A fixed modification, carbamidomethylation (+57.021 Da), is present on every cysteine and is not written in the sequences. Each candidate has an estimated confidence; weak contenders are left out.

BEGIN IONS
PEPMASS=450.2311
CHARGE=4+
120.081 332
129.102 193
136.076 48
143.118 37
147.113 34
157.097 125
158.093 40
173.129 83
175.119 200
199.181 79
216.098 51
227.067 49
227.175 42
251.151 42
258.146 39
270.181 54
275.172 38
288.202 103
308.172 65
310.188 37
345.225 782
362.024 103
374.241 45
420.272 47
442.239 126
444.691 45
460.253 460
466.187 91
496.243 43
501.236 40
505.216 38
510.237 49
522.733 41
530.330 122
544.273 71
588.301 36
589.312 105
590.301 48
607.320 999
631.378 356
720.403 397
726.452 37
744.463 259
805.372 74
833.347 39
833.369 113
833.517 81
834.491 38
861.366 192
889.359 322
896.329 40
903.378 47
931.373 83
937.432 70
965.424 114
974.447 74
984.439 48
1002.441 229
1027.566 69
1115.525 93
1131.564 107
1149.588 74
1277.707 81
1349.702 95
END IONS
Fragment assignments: y1 +R (175.12); y2 +L (288.20); y3 +G (345.23); y4 +D (460.25); y5 +F (607.32); y6 +I (720.40); y9 +GHL (1027.57); y11 +HL (1277.71); b8 (965.42); y1-NH3 (158.09); y4-H2O (442.24); y5-H2O (589.31); y5-NH3 (590.30); b2-NH3 (227.07); a2 (216.10); a8 (937.43); internal LI-CO (199.18); internal LI (227.18); internal HL (251.15); internal HLG (308.17); internal LIF (374.24); imm F (120.08); imm Y (136.08)
Assignment: NENYHLGHLIFDGLR - 0.99
Mods: none | Calculated mass: 1796.8958 Da | Mass error: -0.3 ppm | Matched intensity: 54%

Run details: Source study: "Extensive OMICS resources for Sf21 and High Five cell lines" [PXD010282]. The study's record names Spodoptera frugiperda and Trichoplusia ni. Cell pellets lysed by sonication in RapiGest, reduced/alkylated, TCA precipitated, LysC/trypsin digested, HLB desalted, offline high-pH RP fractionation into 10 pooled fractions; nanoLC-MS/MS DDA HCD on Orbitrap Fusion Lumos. Experimental condition: strain: High Five; material: cells; extract: tryptic peptides, high pH reversed-phase prefractionated; method: MaxQuant Andromeda peak list, HCD FTMS. Enzymatic digestion was performed using trypsin. Processing: isotope clusters collapsed and converted to charge 1; other peaks left as measured.